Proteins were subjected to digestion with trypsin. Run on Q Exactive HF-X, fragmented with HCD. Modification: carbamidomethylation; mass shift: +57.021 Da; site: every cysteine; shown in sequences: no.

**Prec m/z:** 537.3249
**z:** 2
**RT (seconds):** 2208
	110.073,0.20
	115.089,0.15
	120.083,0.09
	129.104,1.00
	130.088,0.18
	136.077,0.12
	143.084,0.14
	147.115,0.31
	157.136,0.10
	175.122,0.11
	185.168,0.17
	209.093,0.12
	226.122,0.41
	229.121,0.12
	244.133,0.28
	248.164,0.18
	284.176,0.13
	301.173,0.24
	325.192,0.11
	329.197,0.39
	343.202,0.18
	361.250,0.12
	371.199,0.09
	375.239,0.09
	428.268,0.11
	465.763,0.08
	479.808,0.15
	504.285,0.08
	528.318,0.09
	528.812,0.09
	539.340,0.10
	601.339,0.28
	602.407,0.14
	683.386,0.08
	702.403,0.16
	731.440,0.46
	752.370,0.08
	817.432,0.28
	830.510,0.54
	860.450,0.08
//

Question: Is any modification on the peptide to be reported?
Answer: No, none to report.

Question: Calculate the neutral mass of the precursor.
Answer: It is 1072.635 Da, since (m/z − 1.00728) × 2 gives that value.

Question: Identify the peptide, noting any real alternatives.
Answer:
1. DKVELQLTK (high)

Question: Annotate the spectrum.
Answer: 129.104: y1-H2O, 130.088: y1-NH3, 147.115: y1, 226.122: b2-H2O, 244.133: b2, 248.164: y2, 325.192: b3-H2O, 343.202: b3, 361.250: y3, 371.199: int(ELQ), 479.808: y8++, 528.318: prec-H2O++, 528.812: prec-NH3++, 731.440: y6, 830.510: y7